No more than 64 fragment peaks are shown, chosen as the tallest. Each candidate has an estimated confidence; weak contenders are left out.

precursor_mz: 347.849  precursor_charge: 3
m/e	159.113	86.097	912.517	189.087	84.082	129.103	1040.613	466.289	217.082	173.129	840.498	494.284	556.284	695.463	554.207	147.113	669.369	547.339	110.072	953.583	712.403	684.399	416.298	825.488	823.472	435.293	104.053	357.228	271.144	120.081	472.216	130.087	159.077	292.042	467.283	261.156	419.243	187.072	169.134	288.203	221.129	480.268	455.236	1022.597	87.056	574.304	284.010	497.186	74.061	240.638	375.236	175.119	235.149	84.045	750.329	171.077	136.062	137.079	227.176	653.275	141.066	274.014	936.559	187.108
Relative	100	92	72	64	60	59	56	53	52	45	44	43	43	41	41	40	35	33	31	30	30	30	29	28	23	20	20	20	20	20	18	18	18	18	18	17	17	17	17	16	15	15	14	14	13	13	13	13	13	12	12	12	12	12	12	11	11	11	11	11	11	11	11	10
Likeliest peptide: SVGEITGHNK (secure)
Molecular formula: C43H72N14O16
Explained intensity: 32%
Backbone bonds with an ion: 6 of 9
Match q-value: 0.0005
From protein: WD repeat-containing protein 1 (WDR1, O75083)
Protein positions: 138-147
Measured neutral mass: 1040.525 Da
Residues whose order the peaks leave open: S1-V2, G3-E4, G7-H8
Labelled peaks: a2 at 159.113, immonium L/I at 86.097, immonium K-NH3 at 84.082, y1-H2O at 129.103, y5 at 556.284, y1 at 147.113, y6 at 669.369, immonium H at 110.072, y1-NH3 at 130.087, y2 at 261.156, y4 at 455.236, immonium N at 87.056, y1++ at 74.061, immonium E-H2O at 84.045, b2 at 187.108

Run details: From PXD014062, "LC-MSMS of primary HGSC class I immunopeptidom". The biological material was derived from Homo sapiens. Conditions of this sample: material: ovarian tumor tissue; clinical group: high-grade serous ovarian carcinoma; extract: MHC class I immunoprecipitated peptides (W6/32). The peptides were measured without protease digestion. Instrument = Q Exactive HF.